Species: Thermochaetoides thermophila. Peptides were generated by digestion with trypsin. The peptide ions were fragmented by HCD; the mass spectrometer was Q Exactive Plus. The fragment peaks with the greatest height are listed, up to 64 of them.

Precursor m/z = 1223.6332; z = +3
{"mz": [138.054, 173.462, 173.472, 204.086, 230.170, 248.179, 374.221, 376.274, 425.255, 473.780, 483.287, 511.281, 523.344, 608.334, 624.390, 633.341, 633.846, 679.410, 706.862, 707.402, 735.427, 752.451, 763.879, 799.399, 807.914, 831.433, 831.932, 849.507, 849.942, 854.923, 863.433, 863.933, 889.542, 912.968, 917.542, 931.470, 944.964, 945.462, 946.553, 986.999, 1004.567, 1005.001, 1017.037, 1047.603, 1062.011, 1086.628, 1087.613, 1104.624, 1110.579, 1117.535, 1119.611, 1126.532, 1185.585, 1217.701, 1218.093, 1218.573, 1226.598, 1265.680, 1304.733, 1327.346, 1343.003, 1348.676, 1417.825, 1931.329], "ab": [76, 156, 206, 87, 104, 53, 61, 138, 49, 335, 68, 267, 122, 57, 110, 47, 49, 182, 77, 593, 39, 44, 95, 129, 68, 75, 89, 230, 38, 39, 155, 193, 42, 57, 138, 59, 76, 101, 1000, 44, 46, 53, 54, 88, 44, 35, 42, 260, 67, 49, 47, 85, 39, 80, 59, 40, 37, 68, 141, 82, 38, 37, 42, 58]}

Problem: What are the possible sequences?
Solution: [+229.1629]-GSHPVPISNFM[+15.9949]NAQYFSEISLGTPPQTFK[+229.1629]
Reliability: almost certain

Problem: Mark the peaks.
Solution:
m/z 230.170: cleaved tag
m/z 374.221: b2
m/z 376.274: y1
m/z 425.255: y5^2
m/z 473.780: y6^2
m/z 483.287: a3
m/z 511.281: b3
m/z 523.344: y2
m/z 608.334: b4
m/z 624.390: y3
m/z 633.341: b10^2
m/z 633.846: b10^2+i
m/z 679.410: a5
m/z 706.862: b11^2
m/z 707.402: b5
m/z 735.427: y4-NH3
m/z 752.451: y4
m/z 763.879: b12^2
m/z 799.399: b13^2
m/z 849.507: y5
m/z 854.923: b14-NH3^2
m/z 863.433: b14^2
m/z 863.933: b14^2+i
m/z 889.542: a7
m/z 917.542: b7
m/z 944.964: b15^2
m/z 945.462: b15^2+i
m/z 946.553: y6
m/z 1004.567: b8
m/z 1047.603: y7
m/z 1062.011: b17^2
m/z 1104.624: y8
m/z 1117.535: b18-H2O^2
m/z 1126.532: b18^2
m/z 1217.701: y9
m/z 1218.093: b20-NH3^2
m/z 1226.598: b20^2
m/z 1265.680: b10
m/z 1304.733: y10
m/z 1417.825: y11

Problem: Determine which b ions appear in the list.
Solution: b2, b3, b4, b5, b7, b8, b10, b11, b12, b13, b14, b15, b17, b18 and b20.

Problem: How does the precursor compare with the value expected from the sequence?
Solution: theoretical_mz=1223.6323; error=+0.7 ppm.